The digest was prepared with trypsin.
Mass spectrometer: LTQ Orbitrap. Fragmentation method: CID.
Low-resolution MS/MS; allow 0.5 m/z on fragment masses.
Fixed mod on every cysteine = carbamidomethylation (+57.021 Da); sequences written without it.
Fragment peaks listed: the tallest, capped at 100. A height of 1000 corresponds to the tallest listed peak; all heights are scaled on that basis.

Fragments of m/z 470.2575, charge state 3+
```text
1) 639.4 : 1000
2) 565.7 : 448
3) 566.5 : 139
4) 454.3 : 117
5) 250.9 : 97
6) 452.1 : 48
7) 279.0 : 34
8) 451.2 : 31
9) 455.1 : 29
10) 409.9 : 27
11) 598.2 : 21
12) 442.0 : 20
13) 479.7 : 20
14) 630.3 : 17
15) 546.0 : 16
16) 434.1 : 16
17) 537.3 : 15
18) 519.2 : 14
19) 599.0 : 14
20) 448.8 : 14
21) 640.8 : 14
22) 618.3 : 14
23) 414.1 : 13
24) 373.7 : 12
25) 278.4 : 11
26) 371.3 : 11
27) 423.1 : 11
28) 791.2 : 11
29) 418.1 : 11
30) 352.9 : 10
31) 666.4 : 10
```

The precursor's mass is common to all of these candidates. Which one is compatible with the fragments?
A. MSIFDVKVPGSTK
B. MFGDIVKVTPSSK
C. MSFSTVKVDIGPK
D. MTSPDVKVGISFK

B, peptide MFGDIVKVTPSSK.

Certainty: 0.99
Ions assigned: 250.9 -> a2; 279.0 -> b2; 451.2 -> b4; 565.7 -> y11++; 639.4 -> y12++